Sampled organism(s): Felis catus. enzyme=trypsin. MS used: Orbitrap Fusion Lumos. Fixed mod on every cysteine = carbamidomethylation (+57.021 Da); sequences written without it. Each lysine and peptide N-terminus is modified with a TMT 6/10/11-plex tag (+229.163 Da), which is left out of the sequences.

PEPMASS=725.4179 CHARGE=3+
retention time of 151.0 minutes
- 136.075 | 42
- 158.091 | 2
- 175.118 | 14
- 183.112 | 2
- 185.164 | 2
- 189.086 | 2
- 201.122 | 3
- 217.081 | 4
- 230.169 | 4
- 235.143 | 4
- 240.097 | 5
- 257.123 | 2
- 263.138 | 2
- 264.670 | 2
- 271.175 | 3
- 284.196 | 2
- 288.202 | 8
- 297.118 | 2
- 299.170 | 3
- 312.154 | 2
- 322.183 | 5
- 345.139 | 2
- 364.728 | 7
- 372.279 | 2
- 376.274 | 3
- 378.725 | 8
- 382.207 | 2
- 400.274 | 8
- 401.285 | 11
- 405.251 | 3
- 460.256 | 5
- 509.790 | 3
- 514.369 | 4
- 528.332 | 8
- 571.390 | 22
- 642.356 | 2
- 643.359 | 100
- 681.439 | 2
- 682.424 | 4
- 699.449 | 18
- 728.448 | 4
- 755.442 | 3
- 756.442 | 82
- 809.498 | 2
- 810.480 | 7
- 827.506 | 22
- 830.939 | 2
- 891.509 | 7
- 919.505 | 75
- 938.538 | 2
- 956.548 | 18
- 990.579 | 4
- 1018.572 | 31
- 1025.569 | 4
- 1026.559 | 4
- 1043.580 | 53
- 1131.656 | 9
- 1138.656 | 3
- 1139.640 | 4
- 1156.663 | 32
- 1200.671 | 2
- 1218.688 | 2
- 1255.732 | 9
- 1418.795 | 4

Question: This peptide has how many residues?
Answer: A total of 17 residues.

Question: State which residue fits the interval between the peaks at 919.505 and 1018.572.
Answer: The peaks are 99.067 apart, matching valine (V) with residue mass 99.068.

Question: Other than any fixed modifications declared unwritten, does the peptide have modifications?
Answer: Negative.

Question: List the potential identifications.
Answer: GIQDIYVLSEQQGLLLR 99%

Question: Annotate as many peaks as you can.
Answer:
b4	643.359
b5	756.442
b6	919.505
y9	1043.580
immonium Y	136.075
y10	1156.663
b7	1018.572
y5	571.390
y7	827.506
y8	956.548
y6	699.449
y1	175.118
y3	401.285
y11	1255.732
b8	1131.656
b2	400.274
b3	528.332
y2	288.202
y7-NH3	810.480
a6	891.509
y9-NH3	1026.559
a5	728.448
internal YV-CO	235.143
y4	514.369
y12	1418.795
y10-NH3	1139.640
intact tag	230.169
internal SE	217.081
y6-NH3	682.424
a7	990.579
y9-H2O	1025.569
internal LS	201.122
y10-H2O	1138.656
y2-NH3	271.175
internal QGL	299.170
y8-H2O	938.538
a2	372.279
internal YV	263.138
internal QQ	257.123
b9	1218.688
internal SE-CO	189.086
internal SEQ	345.139
b9-H2O	1200.671
internal GLL	284.196
y1-NH3	158.091
internal LS-H2O	183.112

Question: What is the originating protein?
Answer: Major vault protein (MVP, A0ABI7ZBV4), residues 319 to 335 (other genes whose proteins hold it: 1).

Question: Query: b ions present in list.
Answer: b2, b3, b4, b5, b6, b7, b8 and b9.

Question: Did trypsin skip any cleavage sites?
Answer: It has none.

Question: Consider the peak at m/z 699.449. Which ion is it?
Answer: The peak at m/z 699.449 belongs to y6, i.e. the last 6 residues (QGLLLR), charge 1+.